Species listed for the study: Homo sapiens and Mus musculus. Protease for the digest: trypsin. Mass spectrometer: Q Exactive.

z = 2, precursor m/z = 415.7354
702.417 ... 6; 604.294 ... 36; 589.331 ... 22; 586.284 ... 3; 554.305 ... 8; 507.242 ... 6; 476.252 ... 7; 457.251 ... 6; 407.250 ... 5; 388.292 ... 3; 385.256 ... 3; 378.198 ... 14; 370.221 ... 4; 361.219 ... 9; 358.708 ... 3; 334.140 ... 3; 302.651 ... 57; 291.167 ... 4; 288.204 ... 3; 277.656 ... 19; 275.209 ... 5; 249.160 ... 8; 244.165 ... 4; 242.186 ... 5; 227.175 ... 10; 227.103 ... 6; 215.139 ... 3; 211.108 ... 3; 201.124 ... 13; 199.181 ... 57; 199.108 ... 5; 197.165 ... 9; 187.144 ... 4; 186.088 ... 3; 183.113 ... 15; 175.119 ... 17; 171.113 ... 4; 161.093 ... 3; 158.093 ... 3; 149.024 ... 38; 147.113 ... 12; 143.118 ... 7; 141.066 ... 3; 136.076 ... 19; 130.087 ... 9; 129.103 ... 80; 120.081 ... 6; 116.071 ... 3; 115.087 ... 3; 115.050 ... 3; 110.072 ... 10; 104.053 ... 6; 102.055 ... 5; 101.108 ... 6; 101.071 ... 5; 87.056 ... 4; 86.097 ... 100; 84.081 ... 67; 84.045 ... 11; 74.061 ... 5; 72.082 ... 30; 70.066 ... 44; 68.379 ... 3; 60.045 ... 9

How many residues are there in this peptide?
Its length is 8 residues.

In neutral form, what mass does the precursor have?
Neutral mass = 2 × (m/z − 1.00728) = 829.456 Da.

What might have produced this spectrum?
- LIPESSGK - 0.99

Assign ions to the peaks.
y1+ = 147.113 | y3+ = 291.167 | y4+ = 378.198 | y5+ = 507.242 | y6+ = 604.294 | y6++ = 302.651 | b2+ = 227.175 | y1-H2O+ = 129.103 | y1-NH3+ = 130.087 | y6-H2O+ = 586.284 | a2+ = 199.181 | imm(S) = 60.045 | imm(P) = 70.066 | imm(E-H2O) = 84.045 | imm(K-NH3) = 84.081 | imm(L/I) = 86.097 | imm(K) = 101.108 | imm(E) = 102.055

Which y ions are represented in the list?
y1, y3, y4, y5 and y6.

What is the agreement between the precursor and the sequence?
The deviation from the calculated m/z of 415.7345 is +2.1 ppm.

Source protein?
Nuclear pore complex protein Nup133 (NUP133, Q8WUM0, Homo sapiens), residues 232 to 239 (not unique: other genes encoding it, 1).